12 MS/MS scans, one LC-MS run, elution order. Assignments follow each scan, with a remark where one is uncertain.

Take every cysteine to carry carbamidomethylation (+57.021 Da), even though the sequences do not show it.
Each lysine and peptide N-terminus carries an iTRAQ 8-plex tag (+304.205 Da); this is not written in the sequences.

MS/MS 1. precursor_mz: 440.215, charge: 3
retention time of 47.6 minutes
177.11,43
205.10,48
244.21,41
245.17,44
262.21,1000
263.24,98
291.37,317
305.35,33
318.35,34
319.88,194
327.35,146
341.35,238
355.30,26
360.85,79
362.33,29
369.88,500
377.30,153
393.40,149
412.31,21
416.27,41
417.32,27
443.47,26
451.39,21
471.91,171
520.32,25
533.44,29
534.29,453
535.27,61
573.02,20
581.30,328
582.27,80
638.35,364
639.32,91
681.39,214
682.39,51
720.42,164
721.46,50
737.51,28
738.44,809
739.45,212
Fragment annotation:
262.21	y2 +SR
377.30	y3 +D
581.30	y5 +FG
291.37	y5++
638.35	y6 +G
319.88	y6++
393.40	y7++ +F
362.33	b1 +G
534.29	b3 +GN[Deamidated]
681.39	b4 +F
341.35	b4++
738.44	b5 +G
369.88	b5++
443.47	b6++ +F
471.91	b7++ +G
573.02	b9++ +DS
244.21	y2-H2O
245.17	y2-NH3
416.27	y4-H2O
720.42	b5-H2O
360.85	b5-H2O++
520.32	b8-H2O++
535.27	b3 13C
582.27	y5 13C
639.32	y6 13C
682.39	b4 13C
721.46	b5-H2O 13C
739.45	b5 13C
ID: GGN[Deamidated]FGFGDSR
Certainty: 95%

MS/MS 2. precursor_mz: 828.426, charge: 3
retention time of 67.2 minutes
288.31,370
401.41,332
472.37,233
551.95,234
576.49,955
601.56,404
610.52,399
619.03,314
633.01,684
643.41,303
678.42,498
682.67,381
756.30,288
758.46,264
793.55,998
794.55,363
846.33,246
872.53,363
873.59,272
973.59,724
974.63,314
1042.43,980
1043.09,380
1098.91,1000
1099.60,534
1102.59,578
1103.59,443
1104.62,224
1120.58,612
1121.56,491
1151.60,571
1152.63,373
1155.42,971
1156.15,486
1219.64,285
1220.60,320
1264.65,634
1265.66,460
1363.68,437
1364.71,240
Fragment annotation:
288.31	y2 +LR
401.41	y3 +I
472.37	y4 +A
643.41	y6 +GN
758.46	y7 +D
872.53	y8 +N
973.59	y9 +T
1120.58	y10 +M[Oxidation]
1219.64	y11 +V
610.52	y11++
1151.60	b8
1264.65	b9 +I
1363.68	b10 +V
682.67	b10++
756.30	b11++ +M[Oxidation]
1042.43	b17++
1098.91	b18++ +I
1155.42	b19++ +L
551.95	y10-H2O++
974.63	y9 13C
1121.56	y10 13C
1152.63	b8 13C
1265.66	b9 13C
1364.71	b10 13C
ID: MLLDPM[Dioxidation]GGIVM[Oxidation]TNDGNAILR
Certainty: 55%
Other contenders: M[Dioxidation]LLDPMGGIVM[Oxidation]TNDGNAILR, probability 30%

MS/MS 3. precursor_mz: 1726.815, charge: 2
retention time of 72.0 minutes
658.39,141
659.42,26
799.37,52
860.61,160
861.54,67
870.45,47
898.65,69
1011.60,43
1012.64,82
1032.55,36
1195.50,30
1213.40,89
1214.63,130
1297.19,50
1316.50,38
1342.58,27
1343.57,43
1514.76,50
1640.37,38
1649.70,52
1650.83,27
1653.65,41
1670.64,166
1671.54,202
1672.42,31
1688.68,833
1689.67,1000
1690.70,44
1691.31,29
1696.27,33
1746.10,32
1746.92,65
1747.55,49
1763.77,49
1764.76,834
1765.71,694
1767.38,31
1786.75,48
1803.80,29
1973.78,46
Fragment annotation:
658.39	y5
860.61	y7 +SD
1032.55	y9 +GD
1688.68	y15
1803.80	y16 +D
1973.78	y18 +GI
799.37	b3 +FW[Dioxidation]E
1011.60	b5 +VI
1213.40	b7 +SD
1342.58	b8 +E
1649.70	b11 +HGI
1764.76	b12 +D
1297.19	b20++
1670.64	y15-H2O
1671.54	y15-NH3
1786.75	y16-NH3
1195.50	b7-H2O
1746.92	b12-H2O
870.45	a4
659.42	y5 13C
861.54	y7 13C
1650.83	b11 13C
1672.42	y15-NH3 13C
1689.67	y15 13C
1765.71	b12 13C
ID: FW[Dioxidation]EVISDEHGIDPTGTYHGDSDLQLER
Certainty: 40%

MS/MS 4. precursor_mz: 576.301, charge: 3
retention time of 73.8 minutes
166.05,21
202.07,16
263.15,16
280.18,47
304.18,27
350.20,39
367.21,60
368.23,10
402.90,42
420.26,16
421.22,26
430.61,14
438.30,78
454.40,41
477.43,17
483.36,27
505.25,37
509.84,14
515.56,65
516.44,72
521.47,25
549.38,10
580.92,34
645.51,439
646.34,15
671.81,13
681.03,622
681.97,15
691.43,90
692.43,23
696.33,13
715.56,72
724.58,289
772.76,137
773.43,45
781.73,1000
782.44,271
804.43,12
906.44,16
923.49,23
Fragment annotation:
166.05	y1 +F
280.18	y2 +N
367.21	y3 +S
696.33	y6 +EEA
923.49	y8 +AR
505.25	b2 +SL
691.43	b4 +AD
516.44	b7++ +IAR
580.92	b8++ +E
645.51	b9++ +E
681.03	b10++ +A
724.58	b11++ +S
781.73	b12++ +N
350.20	y3-NH3
421.22	y4-NH3
715.56	b11-H2O++
772.76	b12-H2O++ or b12-NH3++
368.23	y3 13C
692.43	b4 13C
ID: SLADIAREEASNF
Certainty: 99%

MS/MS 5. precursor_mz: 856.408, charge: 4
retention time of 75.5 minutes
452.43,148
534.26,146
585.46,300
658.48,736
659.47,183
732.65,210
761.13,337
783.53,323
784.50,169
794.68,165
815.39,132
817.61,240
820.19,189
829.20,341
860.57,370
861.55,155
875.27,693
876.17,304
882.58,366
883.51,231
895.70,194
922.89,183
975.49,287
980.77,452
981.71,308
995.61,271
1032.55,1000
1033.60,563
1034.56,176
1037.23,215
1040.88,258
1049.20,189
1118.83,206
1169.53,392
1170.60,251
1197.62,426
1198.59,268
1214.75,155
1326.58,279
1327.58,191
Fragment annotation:
658.48	y5
860.57	y7 +SD
975.49	y8 +D
1032.55	y9 +G
1169.53	y10 +H
585.46	y10++
895.70	y16++
980.77	y18++ +GI
1049.20	y19++ +H
1214.75	y22++ +SDE
452.43	b1 +F
783.53	b3 +W[Oxidation]E
882.58	b4 +V
995.61	b5 +I
1197.62	b7 +SD
1326.58	b8 +E
732.65	b9++ +H
761.13	b10++ +G
817.61	b11++ +I
875.27	b12++ +D
1037.23	b16-H2O++
1118.83	b17-H2O++
659.47	y5 13C
784.50	b3 13C
861.55	y7 13C
883.51	b4 13C
1033.60	y9 13C
1170.60	y10 13C
1198.59	b7 13C
1327.58	b8 13C
ID: FW[Oxidation]EVISDEHGIDPTGSYHGDSDLQLER
Certainty: 70%

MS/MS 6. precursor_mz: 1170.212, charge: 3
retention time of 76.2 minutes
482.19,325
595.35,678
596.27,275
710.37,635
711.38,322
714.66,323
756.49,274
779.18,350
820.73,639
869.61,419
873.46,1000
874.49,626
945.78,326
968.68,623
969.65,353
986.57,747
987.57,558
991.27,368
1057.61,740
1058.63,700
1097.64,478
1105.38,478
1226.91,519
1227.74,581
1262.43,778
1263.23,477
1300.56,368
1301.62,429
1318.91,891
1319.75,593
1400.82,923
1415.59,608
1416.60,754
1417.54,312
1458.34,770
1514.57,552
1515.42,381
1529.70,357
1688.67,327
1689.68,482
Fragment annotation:
482.19	y3 +CFR
595.35	y4 +I
710.37	y5 +D
873.46	y6 +Y
986.57	y7 +L
1057.61	y8 +A
1300.56	y10 +NE
1415.59	y11 +D
1688.67	y13 +CI
756.49	b4
869.61	b5 +L
968.68	b6 +V
1097.64	b7 +E
714.66	b10++ +NTD
779.18	b11++ +E
991.27	b14++ +TYC
1105.38	b16++ +ID
1226.91	b18++ +NE
1262.43	b19++ +A
1318.91	b20++ +L
1514.57	b23++ +YDI
596.27	y4 13C
711.38	y5 13C
874.49	y6 13C
969.65	b6 13C
987.57	y7 13C
ID: SVHQLVENTDETYCIDNEALYDICFR
Certainty: 99%

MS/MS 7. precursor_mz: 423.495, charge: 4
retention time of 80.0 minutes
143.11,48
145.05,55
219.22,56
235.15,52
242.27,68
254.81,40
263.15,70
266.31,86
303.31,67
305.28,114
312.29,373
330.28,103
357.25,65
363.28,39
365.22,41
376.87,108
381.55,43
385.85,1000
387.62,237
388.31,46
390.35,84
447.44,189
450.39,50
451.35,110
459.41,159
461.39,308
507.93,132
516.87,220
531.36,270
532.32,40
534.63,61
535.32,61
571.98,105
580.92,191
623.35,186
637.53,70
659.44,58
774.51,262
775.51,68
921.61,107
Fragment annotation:
451.35	y1 +K
254.81	y2++ +G
623.35	y3 +N[Deamidated]
312.29	y3++
385.85	y4++ +F
459.41	y5++ +F
516.87	y6++ +D
580.92	y7++ +Q
637.53	y8++ +L
531.36	b2 +LL
266.31	b2++
659.44	b3 +Q
330.28	b3++
774.51	b4 +D
387.62	b4++
921.61	b5 +F
461.39	b5++
507.93	y6-H2O++
571.98	y7-H2O++
390.35	a1
532.32	b2 13C
775.51	b4 13C
ID: LLQDFFN[Deamidated]GK
Certainty: 99%

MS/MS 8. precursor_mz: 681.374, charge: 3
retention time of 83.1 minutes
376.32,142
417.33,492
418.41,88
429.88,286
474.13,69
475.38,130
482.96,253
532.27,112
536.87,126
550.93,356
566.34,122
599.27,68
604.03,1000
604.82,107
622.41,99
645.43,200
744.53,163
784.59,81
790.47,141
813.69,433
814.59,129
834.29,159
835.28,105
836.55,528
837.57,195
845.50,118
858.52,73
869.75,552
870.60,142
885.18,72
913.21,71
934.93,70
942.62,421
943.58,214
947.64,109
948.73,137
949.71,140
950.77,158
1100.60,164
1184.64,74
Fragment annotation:
417.33	y3 +EIR
532.27	y4 +D
645.43	y5 +I
744.53	y6 +V
845.50	y7 +T
942.62	y8 +P
604.03	y10++ +LE[Cation:Na]
784.59	y13++ +FVD
834.29	y14++ +V
376.32	b1 +A
475.38	b2 +V
622.41	b3 +F
836.55	b5 +VD
949.71	b6 +L
1100.60	b7 +E[Cation:Na]
550.93	b7++
599.27	b8++ +P
813.69	b12++
934.93	b14++ +EI
418.41	y3 13C
837.57	b5 13C
943.58	y8 13C
ID: AVFVDLEPTVIDEIR plus a sodium ion in place of a proton (+21.982 Da), site not determined
Certainty: 90%

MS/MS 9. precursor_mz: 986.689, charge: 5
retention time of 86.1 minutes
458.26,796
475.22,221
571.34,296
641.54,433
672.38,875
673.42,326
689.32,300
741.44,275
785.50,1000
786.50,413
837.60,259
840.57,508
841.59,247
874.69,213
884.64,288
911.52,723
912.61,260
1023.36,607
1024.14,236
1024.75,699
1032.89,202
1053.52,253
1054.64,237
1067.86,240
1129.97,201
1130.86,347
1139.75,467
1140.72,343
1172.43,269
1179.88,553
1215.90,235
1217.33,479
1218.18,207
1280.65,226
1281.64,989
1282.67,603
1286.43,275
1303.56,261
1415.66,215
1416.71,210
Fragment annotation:
458.26	y4
571.34	y5 +I
672.38	y6 +T
785.50	y7 +I
884.64	y8 +V
1281.64	y12
641.54	y12++
1129.97	y29+++
1172.43	y30+++ +Q
741.44	b3 +LCY
840.57	b4 +V
911.52	b5 +A
1024.75	b6 +L
1139.75	b7 +D
1415.66	b9 +FE
673.42	y6 13C
786.50	y7 13C
841.59	b4 13C
912.61	b5 13C
1140.72	b7 13C
1282.67	y12 13C
1416.71	b9 13C
ID: LCYVALDFEQEM[Oxidation]ATAASSSSLEKSYELPDGQVITIGN[Ammonia-loss]ER
Certainty: 40%

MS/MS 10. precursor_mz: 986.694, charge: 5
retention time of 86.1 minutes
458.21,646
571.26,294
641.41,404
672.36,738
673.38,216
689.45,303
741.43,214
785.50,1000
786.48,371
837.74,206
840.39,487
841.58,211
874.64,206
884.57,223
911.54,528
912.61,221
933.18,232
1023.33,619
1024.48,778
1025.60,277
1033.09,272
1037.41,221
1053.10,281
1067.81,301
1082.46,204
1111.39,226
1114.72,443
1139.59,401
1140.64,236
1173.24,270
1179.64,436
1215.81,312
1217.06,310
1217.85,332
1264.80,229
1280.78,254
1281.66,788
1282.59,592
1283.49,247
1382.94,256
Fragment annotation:
458.21	y4
571.26	y5 +I
672.36	y6 +T
785.50	y7 +I
884.57	y8 +V
1281.66	y12
641.41	y12++
933.18	y23+++
741.43	b3 +LCY
840.39	b4 +V
911.54	b5 +A
1024.48	b6 +L
1139.59	b7 +D
673.38	y6 13C
786.48	y7 13C
841.58	b4 13C
912.61	b5 13C
1025.60	b6 13C
1140.64	b7 13C
1282.59	y12 13C
ID: LCYVALDFEQEM[Oxidation]ATAASSSSLEKSYELPDGQVITIGN[Ammonia-loss]ER
Certainty: 35%

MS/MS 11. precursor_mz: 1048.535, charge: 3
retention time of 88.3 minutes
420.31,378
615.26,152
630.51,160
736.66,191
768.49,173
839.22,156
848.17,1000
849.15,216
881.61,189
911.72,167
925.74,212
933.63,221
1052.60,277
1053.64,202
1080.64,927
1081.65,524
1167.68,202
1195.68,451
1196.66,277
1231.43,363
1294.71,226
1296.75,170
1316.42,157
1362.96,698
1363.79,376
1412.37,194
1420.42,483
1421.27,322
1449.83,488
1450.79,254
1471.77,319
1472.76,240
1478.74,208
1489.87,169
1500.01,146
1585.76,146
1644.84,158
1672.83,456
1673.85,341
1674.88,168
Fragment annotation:
630.51	y6
933.63	y9 +SSE
1080.64	y10 +F
1195.68	y11 +D
1294.71	y12 +V
1585.76	y15 +PGH
1672.83	y16 +S
1362.96	y26++
420.31	b1 +D
768.49	b5
881.61	b6 +L
1471.77	b11
925.74	b15++
848.17	b14-H2O++
736.66	b11++ or y14-NH3++
1081.65	y10 13C
1196.66	y11 13C
1472.76	b11 13C
1673.85	y16 13C
ID: DGSGFLINLIDSPGHVDFSSEVTAALR plus a sodium ion in place of a proton (+21.982 Da), site not determined
Certainty: 40%

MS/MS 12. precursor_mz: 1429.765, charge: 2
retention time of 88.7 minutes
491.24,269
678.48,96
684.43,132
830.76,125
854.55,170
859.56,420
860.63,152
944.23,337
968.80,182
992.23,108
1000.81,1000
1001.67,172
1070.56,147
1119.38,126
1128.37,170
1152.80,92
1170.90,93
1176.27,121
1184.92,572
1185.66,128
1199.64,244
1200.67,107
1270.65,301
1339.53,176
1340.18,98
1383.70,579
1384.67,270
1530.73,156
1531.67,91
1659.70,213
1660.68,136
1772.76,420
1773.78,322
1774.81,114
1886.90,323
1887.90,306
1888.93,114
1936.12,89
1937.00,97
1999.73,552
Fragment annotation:
491.24	y4
859.56	y8
684.43	b3 +HLE
854.55	b5 +GL
1070.56	b7 +SE
1270.65	b9 +EA
1383.70	b10 +I
1530.73	b11 +M[Oxidation]
1772.76	b13 +EL
1886.90	b14 +N
944.23	b14++
1999.73	b15 +L
1000.81	b15++
1128.37	b18++ +PTG
1184.92	b19++ +I
1339.53	b22++ +PIV
1199.64	y11 or b8
1659.70	b12 or y15
860.63	y8 13C
1384.67	b10 13C
1531.67	b11 13C
1773.78	b13 13C
1887.90	b14 13C
ID: HLEGLSEEAIM[Oxidation]ELNLPTGIPIVY
Certainty: 99%

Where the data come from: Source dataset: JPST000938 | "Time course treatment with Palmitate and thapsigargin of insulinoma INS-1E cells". Sample source (organism): Rattus rattus. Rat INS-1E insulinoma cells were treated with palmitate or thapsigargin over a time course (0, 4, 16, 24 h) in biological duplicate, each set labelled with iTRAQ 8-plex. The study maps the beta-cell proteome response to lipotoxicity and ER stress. Recorded for this sample: material: INS-1E insulinoma cells; strain: INS-1E. Digest: trypsin. The mass spectrometer used was LTQ Orbitrap Velos, with CID as the fragmentation method. Expect fragment mass errors of up to 0.5 m/z.